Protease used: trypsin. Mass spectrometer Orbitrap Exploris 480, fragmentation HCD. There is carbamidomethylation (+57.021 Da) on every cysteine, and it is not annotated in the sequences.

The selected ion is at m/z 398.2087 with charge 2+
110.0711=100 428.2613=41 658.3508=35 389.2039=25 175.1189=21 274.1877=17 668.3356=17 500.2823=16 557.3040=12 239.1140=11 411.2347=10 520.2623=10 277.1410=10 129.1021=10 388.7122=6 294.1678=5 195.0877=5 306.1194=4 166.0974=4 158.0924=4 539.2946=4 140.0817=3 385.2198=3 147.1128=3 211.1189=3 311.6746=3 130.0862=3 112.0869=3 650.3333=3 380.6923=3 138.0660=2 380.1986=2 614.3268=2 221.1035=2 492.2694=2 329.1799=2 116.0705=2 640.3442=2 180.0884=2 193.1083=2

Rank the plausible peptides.
HTEPGVR (99%)

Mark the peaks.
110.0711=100 [imm. H] 428.2613=41 [y4] 658.3508=35 [y6] 389.2039=25 [parent-H2O++] 175.1189=21 [y1] 274.1877=17 [y2] 668.3356=17 [unknown] 500.2823=16 [unknown] 557.3040=12 [y5] 239.1140=11 [b2] 411.2347=10 [y4-NH3] 520.2623=10 [unknown] 277.1410=10 [unknown] 129.1021=10 [unknown] 388.7122=6 [unknown] 294.1678=5 [unknown] 195.0877=5 [unknown] 306.1194=4 [unknown] 166.0974=4 [unknown] 158.0924=4 [y1-NH3] 539.2946=4 [y5-H2O] 140.0817=3 [unknown] 385.2198=3 [unknown] 147.1128=3 [unknown] 211.1189=3 [a2] 311.6746=3 [unknown] 130.0862=3 [unknown] 112.0869=3 [imm. R-NH3] 650.3333=3 [unknown] 380.6923=3 [unknown] 138.0660=2 [unknown] 380.1986=2 [unknown] 614.3268=2 [unknown] 221.1035=2 [b2-H2O] 492.2694=2 [unknown] 329.1799=2 [unknown] 116.0705=2 [unknown] 640.3442=2 [y6-H2O] 180.0884=2 [unknown] 193.1083=2 [unknown]

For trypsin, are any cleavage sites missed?
There are none.

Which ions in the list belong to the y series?
y1, y2, y4, y5 and y6.

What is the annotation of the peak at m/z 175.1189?
The peak at m/z 175.1189 belongs to y1, i.e. the last residue (R), charge 1+.